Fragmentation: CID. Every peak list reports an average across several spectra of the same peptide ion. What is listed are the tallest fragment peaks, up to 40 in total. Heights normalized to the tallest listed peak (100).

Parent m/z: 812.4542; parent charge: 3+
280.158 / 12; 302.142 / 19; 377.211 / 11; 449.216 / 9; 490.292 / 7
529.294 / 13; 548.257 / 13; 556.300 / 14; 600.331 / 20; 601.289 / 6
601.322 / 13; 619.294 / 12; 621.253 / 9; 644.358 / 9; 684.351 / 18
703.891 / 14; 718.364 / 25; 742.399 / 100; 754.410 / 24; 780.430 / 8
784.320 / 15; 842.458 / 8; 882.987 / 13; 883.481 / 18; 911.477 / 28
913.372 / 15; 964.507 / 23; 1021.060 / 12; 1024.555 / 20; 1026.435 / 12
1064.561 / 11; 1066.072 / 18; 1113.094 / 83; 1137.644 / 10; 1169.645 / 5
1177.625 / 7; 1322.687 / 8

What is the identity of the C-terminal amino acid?
Arginine, written R.

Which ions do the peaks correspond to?
556.300 = y4, 684.351 = y5, 911.477 = y7, 1024.555 = y8, 1137.644 = y9, 754.410 = y12(2+), 882.987 = y15(2+), 964.507 = y16(2+), 1021.060 = y17(2+), 1064.561 = y18(2+), 1113.094 = y19(2+), 742.399 = y19(3+), 1169.645 = b11, 377.211 = b4-H2O, 490.292 = b5-H2O, 548.257 = int. PSIYS, 619.294 = int. PSIYSA, 883.481 = y15(2+) isotope

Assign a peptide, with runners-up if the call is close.
PIPSIYSAVLQELLVQQHLMR - high